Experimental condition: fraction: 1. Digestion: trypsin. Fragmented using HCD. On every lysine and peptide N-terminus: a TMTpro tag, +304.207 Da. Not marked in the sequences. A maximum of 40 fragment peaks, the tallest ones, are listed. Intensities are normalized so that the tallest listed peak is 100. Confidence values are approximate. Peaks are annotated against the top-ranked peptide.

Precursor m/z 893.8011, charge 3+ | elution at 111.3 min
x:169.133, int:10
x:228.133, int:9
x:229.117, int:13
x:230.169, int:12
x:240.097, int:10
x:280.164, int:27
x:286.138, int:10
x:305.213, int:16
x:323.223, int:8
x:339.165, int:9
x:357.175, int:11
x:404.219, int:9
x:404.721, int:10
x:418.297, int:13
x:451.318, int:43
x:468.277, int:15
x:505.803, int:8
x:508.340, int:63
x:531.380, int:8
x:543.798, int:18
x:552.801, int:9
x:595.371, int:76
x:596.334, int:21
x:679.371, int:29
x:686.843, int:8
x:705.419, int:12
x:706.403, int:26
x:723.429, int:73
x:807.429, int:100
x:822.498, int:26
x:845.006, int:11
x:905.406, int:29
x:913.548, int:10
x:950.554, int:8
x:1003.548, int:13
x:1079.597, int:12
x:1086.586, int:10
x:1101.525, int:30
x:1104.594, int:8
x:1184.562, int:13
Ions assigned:
- y1 +K, 451.318
- y2 +G, 508.340
- y3 +S, 595.371
- y4 +Q, 723.429
- y5 +V, 822.498
- y6 +Q, 950.554
- y7 +E, 1079.597
- b1 +Y, 468.277
- b2 +Q, 596.334
- b4 +T[Phospho]Q, 905.406
- b6 +PV, 1101.525
- y4-H2O, 705.419
- y4-NH3, 706.403
- b3-H3PO4, 679.371
- b4-H3PO4, 807.429
- b6-H3PO4, 1003.548
- b7-H3PO4, 1104.594
- b7-H2O, 1184.562
- int QV, 228.133
- int EV, 229.117
- int GEV, 286.138
- int VEQ-H2O, 339.165
- int VEQ, 357.175
- tag ion, 305.213
Likeliest peptide: YQT[Phospho]QPVTLGEVEQVQSGK
How sure: 0.99
PTMs: phosphorylation on T3 | Mass error: +0.0 ppm | Matched intensity: 79% | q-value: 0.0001 | Residues whose order the peaks leave open: T3-Q4, P5-V6, T7-V11